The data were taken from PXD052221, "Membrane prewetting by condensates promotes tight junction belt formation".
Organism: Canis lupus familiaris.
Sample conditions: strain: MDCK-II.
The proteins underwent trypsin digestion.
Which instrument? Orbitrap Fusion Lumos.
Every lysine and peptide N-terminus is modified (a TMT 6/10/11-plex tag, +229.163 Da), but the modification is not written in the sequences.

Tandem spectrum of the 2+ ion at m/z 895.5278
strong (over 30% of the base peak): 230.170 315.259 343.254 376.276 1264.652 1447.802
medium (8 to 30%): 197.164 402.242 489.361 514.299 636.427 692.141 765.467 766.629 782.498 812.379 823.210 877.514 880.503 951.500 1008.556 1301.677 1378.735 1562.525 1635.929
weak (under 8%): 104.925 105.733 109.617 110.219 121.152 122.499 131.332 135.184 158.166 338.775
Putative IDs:
  LPTLQQDEFLK 0.99
Elemental formula: C77[13C]8H138N16[15N]2O23 | Precursor mass error: +1.1 ppm | Backbone bonds with an ion: 7 of 10 | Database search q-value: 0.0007 | Protein match: Aftiphilin (AFTPH, A0A8C0RM13) | Location: 317-327 | Species: Canis lupus | Observed mass: 1789.041 Da | Order taken from the database: P2-Q5
Matched peaks:
230.17,intact tag
315.26,a1
343.25,b1
376.28,y1
489.36,y2
636.43,y3
765.47,y4
782.50,b5
880.50,y5
1008.56,y6
1447.80,y10